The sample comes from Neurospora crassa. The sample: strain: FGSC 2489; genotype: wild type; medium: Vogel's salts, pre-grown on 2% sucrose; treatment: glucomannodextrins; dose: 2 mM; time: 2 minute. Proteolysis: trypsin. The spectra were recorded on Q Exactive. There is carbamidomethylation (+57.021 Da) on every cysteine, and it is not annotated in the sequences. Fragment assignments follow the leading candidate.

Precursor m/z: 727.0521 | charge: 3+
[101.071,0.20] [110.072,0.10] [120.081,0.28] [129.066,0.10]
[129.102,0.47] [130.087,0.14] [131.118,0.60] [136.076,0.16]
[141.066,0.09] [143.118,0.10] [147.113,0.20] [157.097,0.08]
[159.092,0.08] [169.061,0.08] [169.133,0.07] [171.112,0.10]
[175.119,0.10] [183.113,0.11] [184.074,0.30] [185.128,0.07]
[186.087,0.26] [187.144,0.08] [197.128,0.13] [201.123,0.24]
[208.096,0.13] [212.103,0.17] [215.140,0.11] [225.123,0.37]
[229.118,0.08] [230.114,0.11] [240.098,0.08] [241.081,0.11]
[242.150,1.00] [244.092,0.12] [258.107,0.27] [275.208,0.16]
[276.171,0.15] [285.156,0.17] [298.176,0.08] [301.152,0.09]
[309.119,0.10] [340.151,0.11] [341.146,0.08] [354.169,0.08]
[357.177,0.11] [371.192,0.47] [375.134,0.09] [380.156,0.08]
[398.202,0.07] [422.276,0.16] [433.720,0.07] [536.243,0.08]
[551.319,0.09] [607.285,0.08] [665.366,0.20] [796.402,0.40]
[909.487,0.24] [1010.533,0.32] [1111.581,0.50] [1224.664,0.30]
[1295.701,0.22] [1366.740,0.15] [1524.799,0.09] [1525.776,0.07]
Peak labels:
ion	m/z
y1 +K	147.113
y2 +K	275.208
y3 +F	422.276
y4 +E	551.319
y5 +N	665.366
y6 +M	796.402
y7 +L	909.487
y8 +T	1010.533
y9 +T	1111.581
y10 +L	1224.664
y11 +A	1295.701
y12 +A	1366.740
y14 +GT	1524.799
b2 +IQ	242.150
b3 +E	371.192
y1-H2O	129.102
y1-NH3	130.087
b2-NH3	225.123
b3-NH3	354.169
internal VG	157.097
internal AL	185.128
internal GQ	186.087
internal LT-CO	187.144
internal LT-H2O	197.128
internal EV-CO	201.123
internal GTA-H2O	212.103
internal LT	215.140
internal EV	229.118
internal GTA	230.114
internal QE-H2O	240.098
internal NE	244.092
internal QE	258.107
internal FK	276.171
internal VGQ	285.156
internal GTAA	301.152
internal QEV	357.177
internal MNE	375.134
imm Q	101.071
imm F	120.081
Match: IQEVGQGTAALTTLMNEFKK
How sure: confident
Not ruled out: nothing close
PTMs: none; Chemical formula: C95H159N25O31S; Calculated monoisotopic mass: 2178.1355 Da; Mass error: -0.5 ppm; Explained intensity: 74%; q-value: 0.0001; Residues whose order the peaks leave open: I1-Q2, V4-Q6, G7-T8